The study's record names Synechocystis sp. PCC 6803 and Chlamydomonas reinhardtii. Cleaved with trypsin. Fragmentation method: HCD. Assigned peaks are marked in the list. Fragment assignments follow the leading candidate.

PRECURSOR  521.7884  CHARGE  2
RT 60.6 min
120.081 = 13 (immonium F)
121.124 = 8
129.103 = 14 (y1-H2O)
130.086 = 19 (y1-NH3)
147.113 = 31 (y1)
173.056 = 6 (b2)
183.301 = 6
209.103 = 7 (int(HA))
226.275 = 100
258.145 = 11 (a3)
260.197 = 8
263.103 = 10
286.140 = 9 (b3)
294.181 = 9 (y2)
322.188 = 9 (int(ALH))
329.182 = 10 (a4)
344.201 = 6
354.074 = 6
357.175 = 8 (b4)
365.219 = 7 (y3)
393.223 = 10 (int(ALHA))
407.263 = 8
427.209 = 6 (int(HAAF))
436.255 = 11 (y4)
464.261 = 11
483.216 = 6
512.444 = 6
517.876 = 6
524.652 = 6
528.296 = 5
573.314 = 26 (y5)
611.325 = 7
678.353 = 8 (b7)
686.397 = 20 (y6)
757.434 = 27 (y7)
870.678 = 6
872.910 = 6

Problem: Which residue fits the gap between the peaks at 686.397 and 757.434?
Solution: Gap of 71.037 observed, consistent with residue mass 71.037 for alanine (A).

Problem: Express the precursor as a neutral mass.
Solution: Taking the proton mass 1.00728 off the m/z and then multiplying by 2 gives 1041.562 Da.

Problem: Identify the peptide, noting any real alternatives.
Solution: N[+0.9840]GLALHAAFK
P(correct): 98%

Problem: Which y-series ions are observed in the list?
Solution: y1, y2, y3, y4, y5, y6 and y7.

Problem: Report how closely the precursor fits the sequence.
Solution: Theoretical m/z = 521.7876, thus error = +1.5 ppm.